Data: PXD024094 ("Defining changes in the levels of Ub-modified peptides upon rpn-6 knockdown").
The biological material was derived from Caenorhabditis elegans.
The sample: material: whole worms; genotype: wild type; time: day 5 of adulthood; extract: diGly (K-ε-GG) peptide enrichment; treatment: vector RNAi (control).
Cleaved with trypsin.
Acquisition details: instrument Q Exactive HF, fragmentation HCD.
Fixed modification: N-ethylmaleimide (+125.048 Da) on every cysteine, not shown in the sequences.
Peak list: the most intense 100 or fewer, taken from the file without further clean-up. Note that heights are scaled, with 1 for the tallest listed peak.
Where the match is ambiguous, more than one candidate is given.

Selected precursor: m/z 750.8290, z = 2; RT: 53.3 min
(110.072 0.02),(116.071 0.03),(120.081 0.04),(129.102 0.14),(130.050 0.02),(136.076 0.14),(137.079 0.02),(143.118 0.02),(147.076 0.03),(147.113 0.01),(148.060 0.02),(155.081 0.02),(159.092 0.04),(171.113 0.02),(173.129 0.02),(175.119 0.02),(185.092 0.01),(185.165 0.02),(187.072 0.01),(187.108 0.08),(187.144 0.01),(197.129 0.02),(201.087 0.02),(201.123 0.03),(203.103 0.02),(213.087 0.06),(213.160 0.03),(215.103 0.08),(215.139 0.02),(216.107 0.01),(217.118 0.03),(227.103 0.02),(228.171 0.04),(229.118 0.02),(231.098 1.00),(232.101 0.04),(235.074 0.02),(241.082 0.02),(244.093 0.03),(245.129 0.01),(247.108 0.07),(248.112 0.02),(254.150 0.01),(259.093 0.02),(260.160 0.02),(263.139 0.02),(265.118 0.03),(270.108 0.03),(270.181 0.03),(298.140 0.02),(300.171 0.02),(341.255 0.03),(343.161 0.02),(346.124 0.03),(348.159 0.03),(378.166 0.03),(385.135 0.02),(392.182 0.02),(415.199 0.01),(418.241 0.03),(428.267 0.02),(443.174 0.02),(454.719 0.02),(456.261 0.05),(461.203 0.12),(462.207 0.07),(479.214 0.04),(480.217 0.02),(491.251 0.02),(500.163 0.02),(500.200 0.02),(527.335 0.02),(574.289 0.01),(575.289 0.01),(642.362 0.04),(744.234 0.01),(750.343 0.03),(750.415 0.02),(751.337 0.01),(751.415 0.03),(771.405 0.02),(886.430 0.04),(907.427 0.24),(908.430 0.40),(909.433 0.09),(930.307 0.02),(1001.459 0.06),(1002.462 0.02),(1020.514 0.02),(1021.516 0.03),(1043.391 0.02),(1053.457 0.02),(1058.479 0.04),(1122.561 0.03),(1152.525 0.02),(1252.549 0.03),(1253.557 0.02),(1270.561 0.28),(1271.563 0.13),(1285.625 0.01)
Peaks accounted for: 231.10 is y2 +PD; 346.12 is y3 +D; 443.17 is y4 +P; 500.20 is y5 +G; 228.17 is b2 +VK; 341.26 is b3 +L; 527.34 is b4 +W; 642.36 is b5 +D; 771.41 is b6 +E; 886.43 is b7 +D; 1001.46 is b8 +D; 1058.48 is b9 +G; 1270.56 is b11 +PD; 213.09 is y2-H2O; 1252.55 is b11-H2O; 270.11 is int(DGP); 385.14 is int(DDGP); 415.20 is int(LWD); 428.27 is int(KLW); 159.09 is imm W; 232.10 is y2 iso1; 1002.46 is b8 iso1; 1253.56 is b11-H2O iso1; 1271.56 is b11 iso1
Proposed sequence: VKLWDEDDGPDPD
Match probability: 99%
Not ruled out: none in contention
PTMs: none; Chemical formula: C65H93N15O26; Precursor mass error: +1.2 ppm; Matched intensity: 42%; From protein: Transthyretin-like family protein (ttr-51, O62289); Protein positions: 41-53; Protein's organism: Caenorhabditis elegans; Peptide ends: one end was not made by the enzyme; Order not fixed by the main ion series: V1-K2, P12-D13